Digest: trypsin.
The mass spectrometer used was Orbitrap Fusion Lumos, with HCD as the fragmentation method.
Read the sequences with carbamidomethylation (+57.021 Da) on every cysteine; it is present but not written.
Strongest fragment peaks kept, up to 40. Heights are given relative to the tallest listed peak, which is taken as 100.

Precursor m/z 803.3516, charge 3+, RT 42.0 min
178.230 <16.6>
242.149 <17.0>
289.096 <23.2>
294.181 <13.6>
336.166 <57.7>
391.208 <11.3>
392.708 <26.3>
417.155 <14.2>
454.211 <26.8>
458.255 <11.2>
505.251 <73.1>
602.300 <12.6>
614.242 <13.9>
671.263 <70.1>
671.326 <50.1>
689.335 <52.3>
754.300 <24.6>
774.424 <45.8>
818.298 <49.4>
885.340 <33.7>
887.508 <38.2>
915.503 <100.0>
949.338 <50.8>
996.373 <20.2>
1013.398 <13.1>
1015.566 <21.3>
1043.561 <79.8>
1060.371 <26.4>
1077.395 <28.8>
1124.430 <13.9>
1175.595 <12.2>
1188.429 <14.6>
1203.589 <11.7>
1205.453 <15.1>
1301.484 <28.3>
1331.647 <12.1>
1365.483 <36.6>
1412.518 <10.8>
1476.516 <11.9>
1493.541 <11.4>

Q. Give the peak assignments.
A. y2 +FK (294.181), y3 +C (454.211), y4 +C (614.242), y5 +G (671.263), y6 +M(+15.99) (818.298), y7 +M (949.338), y8 +Q (1077.395), y9 +Q (1205.453), y10 +C (1365.483), y11 +Q (1493.541), b3 +RYA (391.208), b4 +N (505.251), b5 +P (602.300), b6 +S (689.335), b8 +LL (915.503), b8^2 (458.255), b9 +Q (1043.561), b10 +C (1203.589), b11 +Q (1331.647), y6-CH4SO (754.300), y7-CH4SO (885.340), y8-CH4SO (1013.398), y8-NH3 (1060.371), y9-NH3 (1188.429), y10-CH4SO (1301.484), y11-NH3 (1476.516), b6-H2O (671.326), b6-H2O^2 (336.166), b7-H2O^2 (392.708), a8 (887.508), a9 (1015.566), a10 (1175.595), int. LQ (242.149), int. QC (289.096), int. QCQ (417.155)

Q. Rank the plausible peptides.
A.
1. RYANPSLLQCQQMM(+15.99)GCCFK - firm, 98%

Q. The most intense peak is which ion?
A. It is b8 at m/z 915.503: the first 8 residues (RYANPSLL), charge 1+.

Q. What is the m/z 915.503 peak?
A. At m/z 915.503 the ion is b8, which denotes the first 8 residues (RYANPSLL), charge 1+.

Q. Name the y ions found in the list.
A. y2, y3, y4, y5, y6, y7, y8, y9, y10 and y11.